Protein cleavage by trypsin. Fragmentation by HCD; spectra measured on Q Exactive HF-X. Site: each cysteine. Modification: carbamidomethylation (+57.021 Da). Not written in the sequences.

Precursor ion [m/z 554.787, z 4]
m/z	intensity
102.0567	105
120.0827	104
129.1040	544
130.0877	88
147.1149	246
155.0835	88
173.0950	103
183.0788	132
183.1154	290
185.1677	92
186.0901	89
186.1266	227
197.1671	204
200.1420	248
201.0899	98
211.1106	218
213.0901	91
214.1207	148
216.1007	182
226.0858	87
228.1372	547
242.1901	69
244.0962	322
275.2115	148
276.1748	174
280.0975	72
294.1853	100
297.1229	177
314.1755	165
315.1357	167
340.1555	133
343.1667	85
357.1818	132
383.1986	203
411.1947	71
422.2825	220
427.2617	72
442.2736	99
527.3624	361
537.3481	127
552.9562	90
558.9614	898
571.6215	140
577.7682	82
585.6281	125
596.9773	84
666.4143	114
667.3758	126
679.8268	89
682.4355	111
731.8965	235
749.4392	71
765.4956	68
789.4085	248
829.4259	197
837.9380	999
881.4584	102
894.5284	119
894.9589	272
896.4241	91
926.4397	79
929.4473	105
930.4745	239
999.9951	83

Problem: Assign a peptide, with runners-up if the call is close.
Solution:
* LNEANPDELRAEDNNVFKK (99%)

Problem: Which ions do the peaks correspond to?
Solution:
102.0567  imm(E)
120.0827  imm(F)
129.1040  y1-H2O+
130.0877  y1-NH3+
147.1149  y1+
173.0950  internal EA-CO
183.0788  internal EA-H2O
186.0901  internal AN
186.1266  internal NV-CO
200.1420  a2+
201.0899  internal EA
211.1106  b2-NH3+
213.0901  internal PD
214.1207  internal NV
216.1007  internal NE-CO
226.0858  internal NE-H2O
228.1372  b2+
244.0962  internal NE
275.2115  y2+
276.1748  internal FK
297.1229  internal NEA-H2O
315.1357  internal NEA
340.1555  b3-NH3+
357.1818  b3+
411.1947  b4-NH3+
422.2825  y3+
558.9614  y14+++
596.9773  y15+++
667.3758  y11++
731.8965  y12++
749.4392  y6+
789.4085  y13++
829.4259  y14-NH3++
837.9380  y14++
894.9589  y15++
930.4745  y16++

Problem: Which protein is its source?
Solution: Toxic anion resistance protein (CKN69_12055, A0A2R8A1V5, Carnobacterium divergens), residues 124 to 142; number of other genes with the same peptide: 2.

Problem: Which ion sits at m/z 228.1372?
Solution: The peak at m/z 228.1372 is the ion b2+, which here means the first 2 residues (LN), charge 1+.

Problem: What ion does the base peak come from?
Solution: m/z 837.9380 = y14++; the last 14 residues (PDELRAEDNNVFKK), charge 2+.

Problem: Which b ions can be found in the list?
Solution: b2 and b3.